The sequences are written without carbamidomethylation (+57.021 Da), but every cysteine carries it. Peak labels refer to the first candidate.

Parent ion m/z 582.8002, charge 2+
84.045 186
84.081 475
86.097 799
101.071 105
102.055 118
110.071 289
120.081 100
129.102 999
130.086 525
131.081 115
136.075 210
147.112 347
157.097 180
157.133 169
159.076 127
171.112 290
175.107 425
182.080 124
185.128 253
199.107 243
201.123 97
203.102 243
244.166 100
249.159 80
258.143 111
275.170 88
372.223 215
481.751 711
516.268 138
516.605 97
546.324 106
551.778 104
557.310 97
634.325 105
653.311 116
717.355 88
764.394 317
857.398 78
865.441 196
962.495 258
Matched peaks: 84.045 [immonium Q-NH3], 84.081 [immonium K-NH3], 101.071 [immonium Q], 129.102 [y(1)-H2O], 130.086 [y(1)-NH3], 147.112 [y(1)], 175.107 [a(2)], 203.102 [b(2)], 258.143 [y(2)-NH3], 275.170 [y(2)], 481.751 [y(9)²⁺], 546.324 [y(5)], 764.394 [y(7)], 865.441 [y(8)], 962.495 [y(9)]
Leading candidate: TTPTSMATVQK - 99%
PTMs: none
Elemental formula: C48H85N13O18S
Error: +0.2 ppm
Matched intensity: 54%
Bonds covered: 6 of 10
Protein's organism: Homo sapiens
Observed mass: 1163.586 Da

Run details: The specimen is from Homo sapiens. Sample details: strain: K562; treatment: none (nuclear proteome); extract: nuclear extract, FASP digest; method: label-free, UPS2 spike-in. Note that fragmentation was by HCD.